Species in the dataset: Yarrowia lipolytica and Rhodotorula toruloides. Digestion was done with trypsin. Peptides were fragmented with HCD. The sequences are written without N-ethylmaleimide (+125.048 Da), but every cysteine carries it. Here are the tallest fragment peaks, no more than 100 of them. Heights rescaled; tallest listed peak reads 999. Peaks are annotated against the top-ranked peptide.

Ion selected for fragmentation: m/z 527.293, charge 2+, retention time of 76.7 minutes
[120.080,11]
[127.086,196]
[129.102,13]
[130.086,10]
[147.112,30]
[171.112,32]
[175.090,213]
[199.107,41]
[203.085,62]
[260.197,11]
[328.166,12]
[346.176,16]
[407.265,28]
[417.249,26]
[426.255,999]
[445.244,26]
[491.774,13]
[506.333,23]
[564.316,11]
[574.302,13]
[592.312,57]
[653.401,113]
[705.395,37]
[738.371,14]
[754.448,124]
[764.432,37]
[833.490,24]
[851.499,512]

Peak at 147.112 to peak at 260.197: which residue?
The gap is 113.085, which matches leucine or isoleucine (L/I), residue mass 113.084.

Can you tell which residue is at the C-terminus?
It is lysine (K).

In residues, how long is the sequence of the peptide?
Its length is 9 residues.

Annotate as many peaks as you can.
147.112: y1, 260.197: y2, 407.265: y3, 506.333: y4, 653.401: y5, 754.448: y6, 851.499: y7, 426.255: y7^2+, 491.774: y8^2+, 203.085: b2, 129.102: y1-18, 130.086: y1-17, 833.490: y7-18, 417.249: y7-18^2+, 175.090: a2, 171.112: PT-28 internal, 199.107: PT internal, 328.166: PTF-18 internal, 346.176: PTF internal, 445.244: PTFV internal, 592.312: PTFVF internal, 705.395: PTFVFI internal, 120.080: imm(F)

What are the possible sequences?
AMPTFVFIK [0.98]

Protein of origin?
Thioredoxin (Rt10032_c08g3645, A0A511KGX9, Rhodotorula toruloides), residues 75 to 83 (not unique: other genes encoding it, 2).

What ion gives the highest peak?
Identity of m/z 426.255: y7^2+ - the last 7 residues (PTFVFIK), charge 2+.